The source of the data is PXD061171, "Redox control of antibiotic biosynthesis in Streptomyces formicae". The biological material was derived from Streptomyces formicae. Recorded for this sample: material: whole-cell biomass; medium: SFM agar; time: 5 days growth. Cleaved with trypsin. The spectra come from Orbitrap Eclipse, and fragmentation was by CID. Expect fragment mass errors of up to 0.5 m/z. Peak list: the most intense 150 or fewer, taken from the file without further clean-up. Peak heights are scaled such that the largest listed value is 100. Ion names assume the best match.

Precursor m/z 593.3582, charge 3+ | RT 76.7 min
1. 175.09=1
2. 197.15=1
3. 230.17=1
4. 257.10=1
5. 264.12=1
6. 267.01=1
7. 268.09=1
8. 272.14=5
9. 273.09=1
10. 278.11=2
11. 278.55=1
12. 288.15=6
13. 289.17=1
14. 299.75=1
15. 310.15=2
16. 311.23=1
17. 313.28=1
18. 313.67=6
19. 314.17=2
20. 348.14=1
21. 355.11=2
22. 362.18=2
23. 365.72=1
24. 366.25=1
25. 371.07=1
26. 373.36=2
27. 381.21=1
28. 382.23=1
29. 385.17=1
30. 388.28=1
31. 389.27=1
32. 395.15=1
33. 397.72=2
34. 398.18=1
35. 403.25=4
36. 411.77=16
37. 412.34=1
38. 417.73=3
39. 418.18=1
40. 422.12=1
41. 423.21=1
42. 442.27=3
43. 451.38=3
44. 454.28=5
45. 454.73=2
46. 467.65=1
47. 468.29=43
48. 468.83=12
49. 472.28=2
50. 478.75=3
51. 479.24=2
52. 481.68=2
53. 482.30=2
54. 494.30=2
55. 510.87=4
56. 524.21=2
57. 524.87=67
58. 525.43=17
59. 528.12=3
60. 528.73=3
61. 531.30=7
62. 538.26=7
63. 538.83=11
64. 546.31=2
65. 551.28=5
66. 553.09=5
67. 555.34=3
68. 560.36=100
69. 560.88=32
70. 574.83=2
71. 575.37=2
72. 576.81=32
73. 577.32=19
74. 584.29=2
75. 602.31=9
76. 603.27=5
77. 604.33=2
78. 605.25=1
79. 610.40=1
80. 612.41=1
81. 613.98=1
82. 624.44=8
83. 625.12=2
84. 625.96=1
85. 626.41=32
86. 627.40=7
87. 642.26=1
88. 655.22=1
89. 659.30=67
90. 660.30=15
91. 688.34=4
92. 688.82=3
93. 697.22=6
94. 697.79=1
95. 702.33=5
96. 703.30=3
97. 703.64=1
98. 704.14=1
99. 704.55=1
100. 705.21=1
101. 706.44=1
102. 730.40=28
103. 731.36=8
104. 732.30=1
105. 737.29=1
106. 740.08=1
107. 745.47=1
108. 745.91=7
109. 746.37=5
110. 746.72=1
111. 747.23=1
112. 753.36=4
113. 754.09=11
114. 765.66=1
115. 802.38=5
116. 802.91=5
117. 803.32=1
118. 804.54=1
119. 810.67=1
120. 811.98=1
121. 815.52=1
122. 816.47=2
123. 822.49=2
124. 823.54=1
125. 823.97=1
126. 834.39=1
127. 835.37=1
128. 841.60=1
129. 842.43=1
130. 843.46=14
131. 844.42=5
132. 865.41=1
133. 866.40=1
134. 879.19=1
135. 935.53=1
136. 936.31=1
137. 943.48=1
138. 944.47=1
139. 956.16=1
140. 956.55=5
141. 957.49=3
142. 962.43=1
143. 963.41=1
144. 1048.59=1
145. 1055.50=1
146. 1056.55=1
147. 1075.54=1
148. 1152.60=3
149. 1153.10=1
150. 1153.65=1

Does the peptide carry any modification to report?
Yes - a TMTpro tag on the N-terminus.

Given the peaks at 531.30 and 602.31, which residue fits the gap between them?
The difference is 71.01, which corresponds to alanine (A), residue mass 71.04.

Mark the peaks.
y2 (288.15) | b3++ (313.67) | b4++ (362.18) | y3 (403.25) | b5++ (411.77) | b1 (442.27) | b6++ (468.29) | y9++ (478.75) | b7++ (524.87) | y4 (531.30) | b2 (555.34) | b8++ (560.36) | y11++ (576.81) | y5 (602.31) | y5 isotope (603.27) | b10++ (624.44) | b3 (626.41) | b3 isotope (627.40) | y6 (659.30) | y6 isotope (660.30) | b11++ (688.34) | y7 (730.40) | y7 isotope (731.36) | b12++ (745.91) | b13++ (802.38) | y8 (843.46) | y8 isotope (844.42) | y9 (956.55) | y9 isotope (957.49) | y11 (1152.60)

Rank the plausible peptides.
(+304.21)-HLAPVLLAGAQDLR
Estimated confidence: near certain, 99%

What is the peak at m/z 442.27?
The signal at m/z 442.27 corresponds to b1, namely the first residue (H), charge 1+.